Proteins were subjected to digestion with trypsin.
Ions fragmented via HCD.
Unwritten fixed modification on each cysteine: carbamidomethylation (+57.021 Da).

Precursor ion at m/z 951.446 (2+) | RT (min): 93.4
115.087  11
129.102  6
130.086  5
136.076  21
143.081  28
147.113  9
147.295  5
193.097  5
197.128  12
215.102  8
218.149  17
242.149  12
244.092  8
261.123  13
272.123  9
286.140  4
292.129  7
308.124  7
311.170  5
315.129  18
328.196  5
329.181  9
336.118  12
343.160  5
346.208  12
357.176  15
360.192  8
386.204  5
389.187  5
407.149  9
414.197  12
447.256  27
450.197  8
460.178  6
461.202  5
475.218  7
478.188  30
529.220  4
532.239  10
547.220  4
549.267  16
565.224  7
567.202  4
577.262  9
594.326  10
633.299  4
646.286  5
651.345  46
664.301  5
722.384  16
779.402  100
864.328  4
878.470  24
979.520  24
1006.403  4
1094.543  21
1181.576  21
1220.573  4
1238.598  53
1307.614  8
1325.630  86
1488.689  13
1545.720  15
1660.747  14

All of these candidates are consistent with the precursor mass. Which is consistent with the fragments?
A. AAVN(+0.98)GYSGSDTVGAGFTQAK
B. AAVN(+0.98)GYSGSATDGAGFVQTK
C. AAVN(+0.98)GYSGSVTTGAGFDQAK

Option: A; peptide: AAVN(+0.98)GYSGSDTVGAGFTQAK. Matched b and y ion counts: 22 for A, 14 for B and 16 for C.

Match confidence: 0.99
Fragment annotation: 115.087 a(2), 129.102 y(1)-18, 130.086 y(1)-17, 136.076 Imm-Y, 143.081 b(2), 147.113 y(1), 215.102 int(VN(+0.98)), 218.149 y(2), 242.149 b(3), 272.123 int(VN(+0.98)G), 286.140 int(AVN(+0.98)), 308.124 int(GYS), 328.196 y(3)-18, 329.181 y(3)-17, 336.118 int(N(+0.98)GY), 343.160 int(AVN(+0.98)G), 346.208 y(3), 357.176 b(4), 386.204 a(5), 414.197 b(5), 447.256 y(4), 549.267 a(6), 577.262 b(6), 594.326 y(5), 646.286 b(7)-18, 651.345 y(6), 722.384 y(7), 779.402 y(8), 878.470 y(9), 979.520 y(10), 1006.403 b(11)-18, 1094.543 y(11), 1181.576 y(12), 1238.598 y(13), 1307.614 y(14)-18, 1325.630 y(14), 1488.689 y(15), 1545.720 y(16), 1660.747 y(17)